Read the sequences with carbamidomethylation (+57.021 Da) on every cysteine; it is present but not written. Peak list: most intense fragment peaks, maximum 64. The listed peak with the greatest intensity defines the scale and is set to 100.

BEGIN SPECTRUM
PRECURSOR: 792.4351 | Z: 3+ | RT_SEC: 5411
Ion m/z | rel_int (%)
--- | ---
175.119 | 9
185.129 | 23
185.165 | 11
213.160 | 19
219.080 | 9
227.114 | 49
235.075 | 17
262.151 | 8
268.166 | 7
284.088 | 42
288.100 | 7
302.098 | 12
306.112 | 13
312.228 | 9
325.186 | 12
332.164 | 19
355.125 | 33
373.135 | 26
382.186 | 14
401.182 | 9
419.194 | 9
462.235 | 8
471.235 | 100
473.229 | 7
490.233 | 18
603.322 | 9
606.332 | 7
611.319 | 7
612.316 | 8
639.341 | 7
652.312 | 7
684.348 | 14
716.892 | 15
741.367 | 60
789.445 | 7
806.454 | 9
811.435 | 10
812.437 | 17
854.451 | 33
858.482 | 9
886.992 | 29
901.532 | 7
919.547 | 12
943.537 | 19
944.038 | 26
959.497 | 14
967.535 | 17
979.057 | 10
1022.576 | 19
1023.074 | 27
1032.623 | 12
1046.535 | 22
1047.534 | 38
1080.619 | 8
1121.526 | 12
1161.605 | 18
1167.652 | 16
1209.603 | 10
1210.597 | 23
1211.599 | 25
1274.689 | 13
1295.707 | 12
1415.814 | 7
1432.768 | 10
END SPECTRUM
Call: LAM[+15.9949]SAIGGLIHQSLLLGGGVPFHA (very strong)
Mods: oxidation on M3 | Elemental formula: C108H175N29O29S | Matched intensity: 59% | Cleavages seen: 16 of 23 | Measured neutral mass: 2374.283 Da | Order not shown by the fragments: L1-A2, G8-I10, G18-V20, P21-F22, H23-A24
Ions assigned:
185.129: b2
219.080: int AM[+15.9949]
227.114: y2
235.075: int M[+15.9949]S
268.166: b3-CH4SO
288.100: int AM[+15.9949]S-H2O
306.112: int AM[+15.9949]S
332.164: b3
382.186: int PFH
401.182: b4-H2O
419.194: b4
462.235: a5
471.235: y4
490.233: b5
603.322: b6
639.341: b13-H2O²⁺
684.348: y7
716.892: y14²⁺
741.367: y8
812.437: b9-H2O
854.451: y9
858.482: y17²⁺
886.992: y18²⁺
943.537: b10
944.038: b20-H2O²⁺
967.535: y10
979.057: y20²⁺
1022.576: y21²⁺
1023.074: y21²⁺ iso1
1080.619: y11
1167.652: y12
1295.707: y13
1432.768: y14

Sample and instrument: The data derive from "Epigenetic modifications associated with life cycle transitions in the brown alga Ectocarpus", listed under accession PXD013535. Taxon: Ectocarpus siliculosus. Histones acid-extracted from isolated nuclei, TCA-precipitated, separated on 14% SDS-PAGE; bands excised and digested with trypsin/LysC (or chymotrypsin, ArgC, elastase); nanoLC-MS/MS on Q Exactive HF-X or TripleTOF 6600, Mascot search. Sample details: strain: Ec32; material: histones from isolated nuclei; extract: acid-extracted histones, SDS-PAGE gel band, protease digest. Proteolytic enzyme: trypsin. Acquisition: HCD on Q Exactive HF-X.